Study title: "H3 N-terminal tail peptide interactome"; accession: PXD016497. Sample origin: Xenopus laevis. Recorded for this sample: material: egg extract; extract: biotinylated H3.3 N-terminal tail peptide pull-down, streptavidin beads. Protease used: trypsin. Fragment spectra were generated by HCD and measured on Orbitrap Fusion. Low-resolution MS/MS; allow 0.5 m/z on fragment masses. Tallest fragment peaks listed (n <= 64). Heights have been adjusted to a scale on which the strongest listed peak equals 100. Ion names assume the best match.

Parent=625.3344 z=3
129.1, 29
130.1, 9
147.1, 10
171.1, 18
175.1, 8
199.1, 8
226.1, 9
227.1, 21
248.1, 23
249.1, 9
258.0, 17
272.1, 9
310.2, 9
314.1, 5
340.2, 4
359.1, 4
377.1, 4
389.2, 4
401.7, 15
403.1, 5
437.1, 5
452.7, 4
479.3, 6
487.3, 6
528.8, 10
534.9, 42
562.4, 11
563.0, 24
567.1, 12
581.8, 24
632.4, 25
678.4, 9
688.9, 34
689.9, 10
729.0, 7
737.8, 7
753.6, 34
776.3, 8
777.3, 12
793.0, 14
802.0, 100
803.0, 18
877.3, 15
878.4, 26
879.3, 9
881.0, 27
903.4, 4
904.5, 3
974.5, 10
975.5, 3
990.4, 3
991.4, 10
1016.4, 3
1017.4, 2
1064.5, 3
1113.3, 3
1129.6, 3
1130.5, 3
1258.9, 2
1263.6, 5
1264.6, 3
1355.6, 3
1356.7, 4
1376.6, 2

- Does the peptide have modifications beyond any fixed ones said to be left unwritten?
  No modifications to list.

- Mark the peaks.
  y1-H2O 129.1 | y1 147.1 | b2 171.1 | y2 248.1 | b3 272.1 | y5++ 310.2 | y8+++ 340.2 | y3-H2O 359.1 | y3 377.1 | y14+++ 534.9 | y11++ 632.4 | y12++ 688.9 | y13++ 753.6 | y14-H2O++ 793.0 | y14++ 802.0 | y16++ 881.0 | y7 903.4 | y11 1263.6 | y11 13C 1264.6 | y12 1376.6

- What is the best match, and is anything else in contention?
  LGTPEISSADRKELETK [near certain, 99%]